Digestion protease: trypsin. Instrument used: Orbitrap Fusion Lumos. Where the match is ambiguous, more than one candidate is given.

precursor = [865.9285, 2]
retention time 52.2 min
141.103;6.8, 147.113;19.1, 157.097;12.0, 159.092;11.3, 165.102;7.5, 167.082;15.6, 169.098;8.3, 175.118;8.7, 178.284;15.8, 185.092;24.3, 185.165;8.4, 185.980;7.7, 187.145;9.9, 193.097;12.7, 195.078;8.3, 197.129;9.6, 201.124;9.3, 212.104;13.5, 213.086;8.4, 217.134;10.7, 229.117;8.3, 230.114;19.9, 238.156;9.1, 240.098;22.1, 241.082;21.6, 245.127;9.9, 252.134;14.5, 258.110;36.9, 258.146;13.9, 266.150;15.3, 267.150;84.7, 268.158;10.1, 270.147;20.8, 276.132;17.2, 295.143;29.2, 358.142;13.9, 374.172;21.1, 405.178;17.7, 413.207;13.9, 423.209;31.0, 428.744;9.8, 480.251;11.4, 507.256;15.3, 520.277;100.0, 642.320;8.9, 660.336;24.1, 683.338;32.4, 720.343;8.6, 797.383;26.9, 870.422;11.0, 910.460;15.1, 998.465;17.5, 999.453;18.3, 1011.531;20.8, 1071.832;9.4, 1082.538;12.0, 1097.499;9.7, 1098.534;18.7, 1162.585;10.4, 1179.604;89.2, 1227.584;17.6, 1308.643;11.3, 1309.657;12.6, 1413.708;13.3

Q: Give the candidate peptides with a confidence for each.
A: FFQEPATINYPFEK
Estimated probability: 99%
Not ruled out: none

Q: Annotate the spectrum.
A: PA-28 internal = 141.103 | y1 = 147.113 | PA internal = 169.098 | PF-28 internal = 217.134 | QE-28 internal = 230.114 | QE-18 internal = 240.098 | PF internal = 245.127 | PAT-18 internal = 252.134 | QE internal = 258.110 | y2-18 = 258.146 | a2 = 267.150 | PAT internal = 270.147 | FQ internal = 276.132 | b2 = 295.143 | PFE internal = 374.172 | FQE internal = 405.178 | b3 = 423.209 | y4 = 520.277 | PATINY internal = 660.336 | y5 = 683.338 | b6 = 720.343 | y6 = 797.383 | y7 = 910.460 | y8 = 1011.531 | y9 = 1082.538 | y10-17 = 1162.585 | y10 = 1179.604 | b11 = 1308.643 | b11+i = 1309.657

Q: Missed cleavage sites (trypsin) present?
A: The peptide contains none.